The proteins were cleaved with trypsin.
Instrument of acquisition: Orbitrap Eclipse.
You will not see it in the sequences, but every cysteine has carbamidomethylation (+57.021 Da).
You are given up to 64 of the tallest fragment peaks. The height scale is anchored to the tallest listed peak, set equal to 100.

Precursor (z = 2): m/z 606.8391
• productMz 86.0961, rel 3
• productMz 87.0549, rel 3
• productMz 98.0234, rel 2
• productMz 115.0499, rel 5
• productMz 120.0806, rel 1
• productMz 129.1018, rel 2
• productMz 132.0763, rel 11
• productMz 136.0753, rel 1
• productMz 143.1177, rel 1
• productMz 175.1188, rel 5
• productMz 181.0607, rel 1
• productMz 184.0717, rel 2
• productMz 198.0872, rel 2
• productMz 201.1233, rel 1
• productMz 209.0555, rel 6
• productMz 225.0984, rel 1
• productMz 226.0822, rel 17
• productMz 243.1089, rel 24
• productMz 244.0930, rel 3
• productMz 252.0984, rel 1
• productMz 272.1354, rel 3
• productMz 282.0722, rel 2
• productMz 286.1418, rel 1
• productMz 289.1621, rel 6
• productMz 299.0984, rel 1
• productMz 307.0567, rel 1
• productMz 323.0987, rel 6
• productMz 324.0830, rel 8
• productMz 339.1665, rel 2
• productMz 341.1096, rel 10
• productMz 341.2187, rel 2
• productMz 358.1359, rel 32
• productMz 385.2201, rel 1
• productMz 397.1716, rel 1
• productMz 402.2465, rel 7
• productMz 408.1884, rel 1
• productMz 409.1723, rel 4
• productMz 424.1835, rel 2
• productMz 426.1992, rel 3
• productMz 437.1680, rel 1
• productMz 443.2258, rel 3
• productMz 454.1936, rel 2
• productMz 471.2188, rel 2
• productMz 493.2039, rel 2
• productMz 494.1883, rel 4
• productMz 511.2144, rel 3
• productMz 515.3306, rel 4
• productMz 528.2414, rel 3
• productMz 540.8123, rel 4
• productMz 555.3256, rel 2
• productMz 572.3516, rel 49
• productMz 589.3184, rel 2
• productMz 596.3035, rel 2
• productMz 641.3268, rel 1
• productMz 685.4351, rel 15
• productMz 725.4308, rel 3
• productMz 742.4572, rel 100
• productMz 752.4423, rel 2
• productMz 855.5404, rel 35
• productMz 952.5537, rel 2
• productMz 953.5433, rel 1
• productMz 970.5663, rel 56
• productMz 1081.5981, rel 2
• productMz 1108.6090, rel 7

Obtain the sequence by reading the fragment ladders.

With a charge of 2+, the precursor at m/z 606.8391 amounts to 1211.664 Da as a neutral molecule.

y series (read from the C-terminus; start 19.018, water plus a proton):
y1 175.1188: +156.1010 = R
y2 289.1621: +114.0433 = N
y3 402.2465: +113.0844 = L/I
y4 515.3306: +113.0841 = L/I
y5 572.3516: +57.0210 = G
y6 685.4351: +113.0835 = L/I
y7 742.4572: +57.0221 = G
y8 855.5404: +113.0832 = L/I
y9 970.5663: +115.0259 = D
Remainder from the last y ion to MH+: 242.10 = a mass that would fit N + Q

In the b series, reading runs from the N-terminus and begins at a proton (1.007):
b2 243.1089: +242.1016 = a mass that would fit N + Q
b3 358.1359: +115.0270 = D
b4 471.2188: +113.0829 = L/I
b5 528.2414: +57.0226 = G
b6 641.3268: +113.0854 = L/I

Partial sequence: [242.1016 Da]DLGLGLLNR. I and L are not distinguished.

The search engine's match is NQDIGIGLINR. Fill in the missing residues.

NQ weighs 242.102, for the gap of 242.1016.
The peptide's calculated mass is 1211.662 Da.

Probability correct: 0.99
Peaks accounted for: y7 (742.4572); y9 (970.5663); y5 (572.3516); y8 (855.5404); b3 (358.1359); b2 (243.1089); b2-NH3 (226.0822); y6 (685.4351); b3-NH3 (341.1096); y3 (402.2465); y2 (289.1621); y1 (175.1188); y4 (515.3306); y10-H2O^2+ (540.8123); b5 (528.2414); y7-NH3 (725.4308); a4 (443.2258); b5-NH3 (511.2144); y2-NH3 (272.1354); immonium L/I (86.0961); int QD (244.0930); a1 (87.0549); b4 (471.2188); y10-NH3 (1081.5981); y5-NH3 (555.3256); b4-NH3 (454.1936); y9-H2O (952.5537); int LIN (341.2187); y9-NH3 (953.5433); y3-NH3 (385.2201); int DIG (286.1418); b6 (641.3268); b2-H2O (225.0984)